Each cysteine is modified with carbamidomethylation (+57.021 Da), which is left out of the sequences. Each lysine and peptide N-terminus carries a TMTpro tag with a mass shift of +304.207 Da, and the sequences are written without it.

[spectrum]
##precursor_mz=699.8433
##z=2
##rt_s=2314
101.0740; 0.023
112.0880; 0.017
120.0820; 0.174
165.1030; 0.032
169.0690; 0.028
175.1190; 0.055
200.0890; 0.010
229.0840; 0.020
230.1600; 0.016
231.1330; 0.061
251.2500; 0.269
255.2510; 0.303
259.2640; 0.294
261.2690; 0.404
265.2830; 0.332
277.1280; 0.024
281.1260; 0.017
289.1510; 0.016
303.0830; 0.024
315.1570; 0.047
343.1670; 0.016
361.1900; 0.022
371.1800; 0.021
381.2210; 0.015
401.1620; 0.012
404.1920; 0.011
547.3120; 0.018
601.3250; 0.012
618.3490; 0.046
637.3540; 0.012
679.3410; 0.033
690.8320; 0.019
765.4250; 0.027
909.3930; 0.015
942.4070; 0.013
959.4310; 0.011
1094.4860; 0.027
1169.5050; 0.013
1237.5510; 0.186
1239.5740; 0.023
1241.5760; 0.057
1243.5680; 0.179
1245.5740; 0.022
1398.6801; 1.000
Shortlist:
#1 GQGAFCNGQR [0.90]
Formula: C51[13C]7H92N18[15N]2O18S
Theoretical neutral mass: 1397.6795 Da
Precursor error: -5.3 ppm
Matched intensity: 34%
Bonds covered: 4 of 9
Measured neutral mass: 1397.672 Da
Residues the ladder does not order: G1-Q2, F5-Q9
Assignments:
imm. F 120.0820
y1 175.1190
y3-NH3 343.1670
b3 547.3120
b4-NH3 601.3250
b4 618.3490
precursor-H2O++ 690.8320
y8 909.3930
precursor 1398.6801

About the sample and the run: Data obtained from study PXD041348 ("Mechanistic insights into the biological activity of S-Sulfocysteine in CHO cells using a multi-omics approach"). The sample comes from Cricetulus griseus. The digest was prepared with trypsin. The spectra were recorded on timsTOF Pro.